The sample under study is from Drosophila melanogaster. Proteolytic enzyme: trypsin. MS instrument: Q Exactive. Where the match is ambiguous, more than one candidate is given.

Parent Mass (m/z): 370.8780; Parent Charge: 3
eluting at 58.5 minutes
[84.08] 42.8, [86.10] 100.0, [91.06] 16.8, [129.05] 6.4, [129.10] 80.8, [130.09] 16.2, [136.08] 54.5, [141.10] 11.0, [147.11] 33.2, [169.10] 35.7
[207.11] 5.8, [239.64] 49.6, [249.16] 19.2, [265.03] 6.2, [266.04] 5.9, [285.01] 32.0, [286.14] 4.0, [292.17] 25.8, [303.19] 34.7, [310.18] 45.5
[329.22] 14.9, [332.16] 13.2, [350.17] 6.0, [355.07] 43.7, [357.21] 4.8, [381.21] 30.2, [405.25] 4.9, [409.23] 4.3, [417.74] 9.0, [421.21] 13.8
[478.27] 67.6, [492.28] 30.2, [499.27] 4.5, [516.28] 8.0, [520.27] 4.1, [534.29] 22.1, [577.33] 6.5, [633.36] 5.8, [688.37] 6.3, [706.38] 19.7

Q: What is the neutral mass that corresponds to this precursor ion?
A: It is 1109.612 Da, since (m/z − 1.00728) × 3 gives that value.

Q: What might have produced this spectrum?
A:
1. LYKEVPAYK (almost certain, 99%)

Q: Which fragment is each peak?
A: y1 = 147.11, y2 = 310.18, y3 = 381.21, y4 = 478.27, y4^2+ = 239.64, y5 = 577.33, y6 = 706.38, y7^2+ = 417.74, y8^2+ = 499.27, b3 = 405.25, b4 = 534.29, b5 = 633.36, y1-H2O = 129.10, y1-NH3 = 130.09, y2-H2O = 292.17, y6-H2O = 688.37, y7-NH3^2+ = 409.23, b4-H2O = 516.28, a2 = 249.16, int(PA-CO) = 141.10, int(PA) = 169.10, int(PAY) = 332.16, int(KEV) = 357.21, int(YKE) = 421.21, int(YKEV) = 520.27, imm K-NH3 = 84.08, imm L/I = 86.10, imm Y = 136.08

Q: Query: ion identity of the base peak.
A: m/z: 86.10 | Ion: imm L/I | Description: the immonium ion of leucine or isoleucine